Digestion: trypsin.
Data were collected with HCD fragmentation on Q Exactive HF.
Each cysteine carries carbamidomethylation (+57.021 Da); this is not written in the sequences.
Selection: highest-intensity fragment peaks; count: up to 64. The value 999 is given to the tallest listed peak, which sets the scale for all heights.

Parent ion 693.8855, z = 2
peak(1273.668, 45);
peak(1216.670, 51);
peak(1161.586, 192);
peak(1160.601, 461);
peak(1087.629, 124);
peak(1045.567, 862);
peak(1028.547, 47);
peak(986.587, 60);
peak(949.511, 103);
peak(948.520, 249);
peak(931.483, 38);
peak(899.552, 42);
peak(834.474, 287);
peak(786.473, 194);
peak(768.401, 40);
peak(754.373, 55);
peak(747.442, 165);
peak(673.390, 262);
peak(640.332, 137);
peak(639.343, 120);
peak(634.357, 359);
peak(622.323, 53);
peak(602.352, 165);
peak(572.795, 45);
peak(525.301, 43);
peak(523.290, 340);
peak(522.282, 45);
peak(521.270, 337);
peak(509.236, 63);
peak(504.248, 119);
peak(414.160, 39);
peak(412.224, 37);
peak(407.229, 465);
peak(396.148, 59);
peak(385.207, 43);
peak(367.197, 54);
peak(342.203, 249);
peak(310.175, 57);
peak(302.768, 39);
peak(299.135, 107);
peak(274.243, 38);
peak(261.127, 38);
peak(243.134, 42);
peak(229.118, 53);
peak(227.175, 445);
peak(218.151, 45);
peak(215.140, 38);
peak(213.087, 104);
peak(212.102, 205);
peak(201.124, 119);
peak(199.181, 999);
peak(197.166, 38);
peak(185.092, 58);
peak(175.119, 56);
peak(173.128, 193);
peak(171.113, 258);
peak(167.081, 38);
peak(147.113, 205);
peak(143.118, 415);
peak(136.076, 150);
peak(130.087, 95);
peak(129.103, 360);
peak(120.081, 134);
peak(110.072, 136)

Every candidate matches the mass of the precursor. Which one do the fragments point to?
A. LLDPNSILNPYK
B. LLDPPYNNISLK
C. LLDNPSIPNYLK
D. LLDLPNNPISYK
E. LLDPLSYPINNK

LLDPNSILNPYK, choice A.

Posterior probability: 99%
Peak labels: 147.113 = y1; 310.175 = y2; 407.229 = y3; 521.270 = y4; 634.357 = y5; 747.442 = y6; 834.474 = y7; 948.520 = y8; 1045.567 = y9; 523.290 = y9++; 1160.601 = y10; 1273.668 = y11; 227.175 = b2; 342.203 = b3; 640.332 = b6; 129.103 = y1-H2O; 130.087 = y1-NH3; 504.248 = y4-NH3; 931.483 = y8-NH3; 1028.547 = y9-NH3; 622.323 = b6-H2O; 199.181 = a2; 173.128 = internal SI-CO; 185.092 = internal DP-CO; 201.124 = internal SI; 212.102 = internal PN; 213.087 = internal DP; 229.118 = internal LD; 299.135 = internal PNS; 414.160 = internal DPNS; 525.301 = internal PNSIL; 639.343 = internal PNSILN; 136.076 = immonium Y
Probable co-eluting peptide: AVETSLLAAAELAK, charge 2, m/z 693.89; its peaks: 171.113 = b2; 218.151 = y2; 602.352 = y6; 673.390 = y7; 786.473 = y8; 899.552 = y9; 986.587 = y10